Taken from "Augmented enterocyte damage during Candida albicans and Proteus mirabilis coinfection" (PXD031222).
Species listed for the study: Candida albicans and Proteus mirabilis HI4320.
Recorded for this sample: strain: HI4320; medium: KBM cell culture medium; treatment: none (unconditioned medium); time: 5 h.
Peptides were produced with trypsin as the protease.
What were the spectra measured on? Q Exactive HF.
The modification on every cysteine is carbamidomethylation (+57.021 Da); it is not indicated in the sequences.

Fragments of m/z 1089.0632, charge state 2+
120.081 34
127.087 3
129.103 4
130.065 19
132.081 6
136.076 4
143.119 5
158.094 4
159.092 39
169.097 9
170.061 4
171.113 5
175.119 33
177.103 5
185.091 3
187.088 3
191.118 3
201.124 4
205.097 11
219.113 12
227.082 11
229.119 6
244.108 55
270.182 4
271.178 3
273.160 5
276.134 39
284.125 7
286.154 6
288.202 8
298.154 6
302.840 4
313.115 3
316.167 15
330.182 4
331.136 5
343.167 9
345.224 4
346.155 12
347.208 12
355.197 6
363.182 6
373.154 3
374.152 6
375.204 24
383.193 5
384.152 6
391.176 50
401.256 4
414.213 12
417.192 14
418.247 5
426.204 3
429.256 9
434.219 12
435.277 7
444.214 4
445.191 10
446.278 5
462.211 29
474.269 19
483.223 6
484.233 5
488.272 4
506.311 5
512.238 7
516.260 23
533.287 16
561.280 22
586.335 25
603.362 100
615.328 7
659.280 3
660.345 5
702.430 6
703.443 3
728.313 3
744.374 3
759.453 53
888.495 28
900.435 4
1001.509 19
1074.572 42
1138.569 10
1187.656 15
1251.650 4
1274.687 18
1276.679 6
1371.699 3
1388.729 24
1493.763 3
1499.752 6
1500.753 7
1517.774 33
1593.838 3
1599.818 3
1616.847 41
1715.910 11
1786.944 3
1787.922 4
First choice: WGFAVVENSLWEGVPAFLR (99%)
Modified residues: none; Molecular formula: C105H149N25O26; Precursor error: +0.6 ppm; Explained intensity: 72%; Species: Proteus mirabilis; Neutral mass: 2176.112 Da; Order not shown by the fragments: W1-G2
Ion assignments: 603.362 [y5] | 244.108 [b2] | 759.453 [y7] | 391.176 [b3] | 1074.572 [y9] | 1616.847 [y14] | 276.134 [internal GFA] | 159.092 [imm. W] | 120.081 [imm. F] | 1517.774 [y13] | 175.119 [y1] | 462.211 [b4] | 888.495 [y8] | 586.335 [y5-NH3] | 1388.729 [y12] | 375.204 [internal GFAV] | 561.280 [b5] | 1274.687 [y11] | 533.287 [a5] | 316.167 [internal PAF] | 1187.656 [y10] | 434.219 [a4] | 219.113 [internal FA] | 205.097 [internal GF] | 1715.910 [y15] | 169.097 [internal PA] | 288.202 [y2] | 435.277 [y3] | 1500.753 [y13-NH3] | 229.119 [internal VE] | 1499.752 [y13-H2O] | 363.182 [a3] | 702.430 [y6] | 177.103 [internal GF-CO] | 660.345 [b6] | 383.193 [internal EGVP] | 506.311 [y4] | 143.119 [internal AV-CO] | 171.113 [internal AV] | 418.247 [y3-NH3] | 158.094 [y1-NH3] | 201.124 [internal SL] | 270.182 [internal AVV] | 1786.944 [y16] | 1371.699 [y12-NH3] | 271.178 [y2-NH3] | 191.118 [internal FA-CO] | 1599.818 [y14-NH3]
Likely also present: TTDVTGTIELPEGVEM(+15.99)VMPGDNVNMIVELIHPIAMDEGLR, 4+, precursor 1088.78. Ions: 345.224 [y3] | 474.269 [y4] | 1001.509 [y9] | 1138.569 [y10] | 1251.650 [y11]